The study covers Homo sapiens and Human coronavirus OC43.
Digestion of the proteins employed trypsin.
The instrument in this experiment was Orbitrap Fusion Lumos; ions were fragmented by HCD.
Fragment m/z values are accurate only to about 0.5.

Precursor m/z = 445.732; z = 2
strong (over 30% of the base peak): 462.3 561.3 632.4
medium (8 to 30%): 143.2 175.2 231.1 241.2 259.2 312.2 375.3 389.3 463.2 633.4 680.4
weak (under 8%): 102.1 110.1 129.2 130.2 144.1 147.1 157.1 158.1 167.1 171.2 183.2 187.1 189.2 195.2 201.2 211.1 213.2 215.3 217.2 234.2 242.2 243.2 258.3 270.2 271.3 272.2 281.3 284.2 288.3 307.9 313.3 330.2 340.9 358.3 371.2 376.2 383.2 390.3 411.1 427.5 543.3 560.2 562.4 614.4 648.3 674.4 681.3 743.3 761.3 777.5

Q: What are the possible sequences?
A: EEAVSSLR
Match probability: 99%

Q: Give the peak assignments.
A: 462.3 -> y4, 632.4 -> y6, 561.3 -> y5, 231.1 -> a2, 463.2 -> y4 13C, 375.3 -> y3, 312.2 -> b3-H2O, 241.2 -> b2-H2O, 259.2 -> b2, 175.2 -> y1, 633.4 -> y6 13C, 102.1 -> a1, 330.2 -> b3, 562.4 -> y5 13C, 271.3 -> y2-NH3, 288.3 -> y2, 761.3 -> y7, 358.3 -> y3-NH3, 270.2 -> y2-H2O, 543.3 -> y5-H2O, 376.2 -> y3 13C

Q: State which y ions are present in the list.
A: y1, y2, y3, y4, y5, y6 and y7.